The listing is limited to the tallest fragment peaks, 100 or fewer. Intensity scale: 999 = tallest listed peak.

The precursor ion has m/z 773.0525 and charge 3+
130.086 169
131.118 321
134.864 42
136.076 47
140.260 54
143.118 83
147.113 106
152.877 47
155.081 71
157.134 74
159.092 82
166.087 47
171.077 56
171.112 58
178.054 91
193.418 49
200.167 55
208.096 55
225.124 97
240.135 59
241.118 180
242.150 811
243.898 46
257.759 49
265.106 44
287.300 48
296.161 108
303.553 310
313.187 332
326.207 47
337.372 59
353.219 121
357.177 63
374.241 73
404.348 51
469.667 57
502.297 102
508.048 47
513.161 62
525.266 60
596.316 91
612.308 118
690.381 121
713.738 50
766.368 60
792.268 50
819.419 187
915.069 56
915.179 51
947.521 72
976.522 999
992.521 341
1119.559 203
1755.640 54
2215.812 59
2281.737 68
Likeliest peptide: IQALGLGEDWDGDKETSAGGGLK
Match confidence: 0.90
PTMs: none
Molecular formula: C99H157N27O37
Calculated mass: 2316.1234 Da
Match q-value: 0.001
Protein: Procollagen-lysine,2-oxoglutarate 5-dioxygenase 1 (PLOD1, F6V2X7)
Position in protein: 71-93
Taxon: Equus caballus
Neutral mass: 2316.136 Da
Fragment ions: 130.086 -> y1-NH3 | 147.113 -> y1 | 159.092 -> W immonium | 225.124 -> b2-NH3 | 242.150 -> b2 | 296.161 -> b3-NH3 | 313.187 -> b3 | 357.177 -> int GLGE | 374.241 -> y4 | 502.297 -> y6 | 690.381 -> y8 | 819.419 -> y9 | 947.521 -> y10 | 1119.559 -> y12

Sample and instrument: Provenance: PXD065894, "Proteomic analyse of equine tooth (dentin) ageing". This one is from Equus caballus. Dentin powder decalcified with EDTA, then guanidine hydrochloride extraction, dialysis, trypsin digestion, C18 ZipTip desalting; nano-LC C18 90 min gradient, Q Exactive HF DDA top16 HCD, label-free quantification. The sample: material: dentin. enzyme=trypsin. The mass spectrometer was Q Exactive HF.